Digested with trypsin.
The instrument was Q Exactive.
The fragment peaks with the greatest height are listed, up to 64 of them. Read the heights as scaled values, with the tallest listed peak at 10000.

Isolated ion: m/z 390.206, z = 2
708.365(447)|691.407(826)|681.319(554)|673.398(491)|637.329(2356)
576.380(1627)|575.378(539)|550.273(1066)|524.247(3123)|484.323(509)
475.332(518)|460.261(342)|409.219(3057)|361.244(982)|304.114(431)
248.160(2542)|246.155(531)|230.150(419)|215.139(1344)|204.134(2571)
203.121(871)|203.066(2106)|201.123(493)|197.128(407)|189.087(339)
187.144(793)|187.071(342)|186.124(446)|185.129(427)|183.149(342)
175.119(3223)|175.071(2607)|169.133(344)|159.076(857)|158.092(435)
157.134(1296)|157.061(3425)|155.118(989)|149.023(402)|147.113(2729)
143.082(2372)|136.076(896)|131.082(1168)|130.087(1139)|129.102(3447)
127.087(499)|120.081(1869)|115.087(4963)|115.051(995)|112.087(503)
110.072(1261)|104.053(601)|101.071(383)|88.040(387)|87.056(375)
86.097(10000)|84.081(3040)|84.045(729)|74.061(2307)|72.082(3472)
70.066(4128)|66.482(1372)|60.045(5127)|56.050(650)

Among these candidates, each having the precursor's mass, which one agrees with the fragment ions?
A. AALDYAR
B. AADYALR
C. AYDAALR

AALDYAR, listed as A. In terms of matched b and y ions, the counts are 7 for A, 4 for B and 2 for C.

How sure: 99%
Annotated peaks:
86.10  imm(L/I)
88.04  imm(D)
112.09  imm(R-NH3)
115.09  a2+
136.08  imm(Y)
143.08  b2+
158.09  y1-NH3+
175.12  y1+
246.16  y2+
409.22  y3+
524.25  y4+
637.33  y5+
708.37  y6+